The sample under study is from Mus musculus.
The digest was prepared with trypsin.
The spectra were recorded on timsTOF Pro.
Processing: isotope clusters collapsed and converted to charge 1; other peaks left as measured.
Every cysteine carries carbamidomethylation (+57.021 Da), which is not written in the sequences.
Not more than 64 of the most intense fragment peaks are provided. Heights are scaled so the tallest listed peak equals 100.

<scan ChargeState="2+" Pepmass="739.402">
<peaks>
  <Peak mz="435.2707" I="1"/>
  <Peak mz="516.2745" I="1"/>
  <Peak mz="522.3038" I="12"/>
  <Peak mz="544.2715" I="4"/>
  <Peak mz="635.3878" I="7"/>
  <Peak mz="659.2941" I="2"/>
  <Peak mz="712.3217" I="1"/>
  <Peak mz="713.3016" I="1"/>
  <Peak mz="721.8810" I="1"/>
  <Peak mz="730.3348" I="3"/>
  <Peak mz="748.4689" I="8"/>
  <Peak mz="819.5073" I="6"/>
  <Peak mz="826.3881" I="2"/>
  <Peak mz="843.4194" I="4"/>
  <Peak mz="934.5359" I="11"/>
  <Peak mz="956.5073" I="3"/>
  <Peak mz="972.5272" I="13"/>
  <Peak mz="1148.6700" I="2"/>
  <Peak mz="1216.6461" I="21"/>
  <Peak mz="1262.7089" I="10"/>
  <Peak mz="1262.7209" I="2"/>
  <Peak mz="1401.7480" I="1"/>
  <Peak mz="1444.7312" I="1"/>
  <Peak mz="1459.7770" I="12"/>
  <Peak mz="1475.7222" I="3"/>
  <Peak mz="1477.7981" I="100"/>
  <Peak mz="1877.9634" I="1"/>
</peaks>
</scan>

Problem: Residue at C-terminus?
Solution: R (arginine).

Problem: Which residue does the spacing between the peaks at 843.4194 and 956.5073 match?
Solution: The difference is 113.0879, which corresponds to leucine or isoleucine (L/I), residue mass 113.0841.

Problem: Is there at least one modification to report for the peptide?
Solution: Yes. Present: hydroxyisobutyrylation on K4.

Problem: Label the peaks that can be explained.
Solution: 435.2707 -> y3 +FLR | 522.3038 -> y4 +S | 635.3878 -> y5 +I | 748.4689 -> y6 +L | 819.5073 -> y7 +A | 934.5359 -> y8 +D | 1148.6700 -> y9 +K[hydroxyisobutyryl] | 1262.7089 -> y10 +N | 544.2715 -> b4 | 659.2941 -> b5 +D | 730.3348 -> b6 +A | 843.4194 -> b7 +L | 956.5073 -> b8 +I | 712.3217 -> b6-H2O | 713.3016 -> b6-NH3 | 826.3881 -> b7-NH3 | 516.2745 -> a4 | 1477.7981 -> precursor

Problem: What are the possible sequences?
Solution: SQNK[hydroxyisobutyryl]DALISFLR (fairly high, 90%)

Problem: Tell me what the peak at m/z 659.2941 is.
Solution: What appears at m/z 659.2941 is b5, namely the first 5 residues (SQNKD), charge 1+.